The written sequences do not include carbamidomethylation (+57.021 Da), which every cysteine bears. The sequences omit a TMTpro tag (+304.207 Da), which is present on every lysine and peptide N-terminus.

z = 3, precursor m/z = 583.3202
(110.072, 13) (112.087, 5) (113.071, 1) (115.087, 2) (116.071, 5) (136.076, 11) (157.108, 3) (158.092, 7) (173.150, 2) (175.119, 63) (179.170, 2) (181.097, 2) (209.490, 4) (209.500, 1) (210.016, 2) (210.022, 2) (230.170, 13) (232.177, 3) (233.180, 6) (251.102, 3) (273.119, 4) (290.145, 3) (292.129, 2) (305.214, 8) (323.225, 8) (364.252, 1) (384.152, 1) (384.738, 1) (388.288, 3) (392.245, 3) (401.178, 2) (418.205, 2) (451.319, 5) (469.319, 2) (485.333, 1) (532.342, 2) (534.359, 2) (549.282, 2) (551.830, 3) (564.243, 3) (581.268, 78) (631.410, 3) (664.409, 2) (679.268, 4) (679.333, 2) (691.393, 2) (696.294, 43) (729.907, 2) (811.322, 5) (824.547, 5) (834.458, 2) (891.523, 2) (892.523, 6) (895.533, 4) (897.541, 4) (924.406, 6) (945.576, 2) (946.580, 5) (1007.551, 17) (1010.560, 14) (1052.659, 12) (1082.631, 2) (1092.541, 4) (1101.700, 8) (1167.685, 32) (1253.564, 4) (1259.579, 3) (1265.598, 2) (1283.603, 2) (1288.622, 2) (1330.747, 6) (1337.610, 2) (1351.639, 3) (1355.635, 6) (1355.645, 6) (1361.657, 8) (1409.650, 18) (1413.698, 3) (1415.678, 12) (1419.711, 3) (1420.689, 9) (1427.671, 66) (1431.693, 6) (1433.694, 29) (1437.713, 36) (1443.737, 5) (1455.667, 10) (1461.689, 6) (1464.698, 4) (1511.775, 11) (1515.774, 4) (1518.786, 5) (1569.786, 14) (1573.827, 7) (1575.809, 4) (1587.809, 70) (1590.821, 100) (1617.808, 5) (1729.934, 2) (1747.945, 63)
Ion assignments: 112.087 -> imm R-NH3 | 136.076 -> imm Y | 157.108 -> y1-H2O+ | 158.092 -> y1-NH3+ | 175.119 -> y1+ | 273.119 -> y2-NH3+ | 290.145 -> y2+ | 305.214 -> whole tag | 364.252 -> a1+ | 392.245 -> b1+ | 401.178 -> y3-NH3+ | 418.205 -> y3+ | 469.319 -> b3++ | 564.243 -> y4-NH3+ | 581.268 -> y4+ | 679.268 -> y5-NH3+ | 696.294 -> y5+ | 729.907 -> b7++ | 811.322 -> y6+ | 824.547 -> b2+ | 924.406 -> y7+ | 1052.659 -> b4+ | 1167.685 -> b5+ | 1330.747 -> b6+ | 1573.827 -> b8+ | 1747.945 -> precursor+
Peptide call: SKLDDYQDR
P(correct): 99%
Mods: only the fixed ones | Chemical formula: C63[13C]14H124N16[15N]4O25 | Mass error: -0.6 ppm | Protein: Caprin-1 isoform X1 (CAPRIN1, A0A9F2KWV3) | Protein positions: 66-74 | Taxon: Python bivittatus | Order taken from the database: none

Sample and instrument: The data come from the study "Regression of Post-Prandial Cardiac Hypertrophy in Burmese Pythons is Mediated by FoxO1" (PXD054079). organism=Python bivittatus. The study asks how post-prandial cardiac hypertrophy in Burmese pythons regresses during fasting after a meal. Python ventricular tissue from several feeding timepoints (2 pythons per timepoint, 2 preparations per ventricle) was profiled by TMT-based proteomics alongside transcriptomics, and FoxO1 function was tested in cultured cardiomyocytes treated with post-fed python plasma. Sample details: material: heart ventricle tissue; mixed: pooled feeding timepoints (TMT multiplex). Proteins were cut into peptides with trypsin. Instrument of acquisition: Q Exactive HF-X. These are deconvoluted peaks, so an ion of higher charge, the precursor included, can appear at its 1+ m/z.